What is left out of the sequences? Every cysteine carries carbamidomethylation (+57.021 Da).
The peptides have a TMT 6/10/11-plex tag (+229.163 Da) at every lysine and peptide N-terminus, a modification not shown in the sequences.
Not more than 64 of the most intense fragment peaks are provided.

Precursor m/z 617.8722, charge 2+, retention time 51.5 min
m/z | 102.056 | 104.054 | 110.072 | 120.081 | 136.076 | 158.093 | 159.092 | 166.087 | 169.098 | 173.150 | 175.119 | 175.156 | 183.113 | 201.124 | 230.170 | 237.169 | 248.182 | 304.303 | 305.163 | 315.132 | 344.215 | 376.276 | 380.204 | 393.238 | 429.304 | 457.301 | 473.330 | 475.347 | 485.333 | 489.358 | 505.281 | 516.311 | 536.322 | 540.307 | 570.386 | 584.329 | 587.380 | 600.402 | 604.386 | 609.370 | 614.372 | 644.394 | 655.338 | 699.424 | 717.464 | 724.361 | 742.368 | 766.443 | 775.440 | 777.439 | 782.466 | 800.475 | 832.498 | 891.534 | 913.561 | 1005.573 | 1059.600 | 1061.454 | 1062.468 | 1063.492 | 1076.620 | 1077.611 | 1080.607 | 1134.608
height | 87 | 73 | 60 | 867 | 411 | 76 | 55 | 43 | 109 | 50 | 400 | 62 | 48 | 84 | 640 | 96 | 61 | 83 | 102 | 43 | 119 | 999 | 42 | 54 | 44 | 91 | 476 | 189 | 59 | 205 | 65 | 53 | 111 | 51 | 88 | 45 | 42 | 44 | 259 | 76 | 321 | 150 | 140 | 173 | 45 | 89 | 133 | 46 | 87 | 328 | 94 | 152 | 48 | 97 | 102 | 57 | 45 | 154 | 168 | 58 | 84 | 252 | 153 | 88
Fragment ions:
102.056: immonium E
120.081: immonium F
158.093: y1-NH3
175.119: y1
230.170: whole tag
305.163: y2-NH3
344.215: b1
429.304: a2
457.301: b2
536.322: y4
570.386: b3
699.424: b4
782.466: b5-H2O
800.475: b5
891.534: y7
913.561: b6
Hits:
1) NILETLFR 0.99
Modified residues: only the fixed ones
Molecular formula: C54[13C]4H96N13[15N]O15
Precursor mass error: +1.2 ppm
Intensity explained: 34%
Source protein: Xylosyl- and glucuronyltransferase LARGE2 (Large2, Q6P7A1)
Organism: Rattus norvegicus
Observed mass: 1233.730 Da

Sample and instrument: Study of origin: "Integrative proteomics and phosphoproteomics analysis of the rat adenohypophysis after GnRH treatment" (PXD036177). Sample source (organism): Rattus norvegicus. Sample details: material: adenohypophysis; multiplexed conditions: negative control and GnRH (gonadorelin) treated. Protease: trypsin. Note that the data were acquired on Q Exactive HF with HCD fragmentation.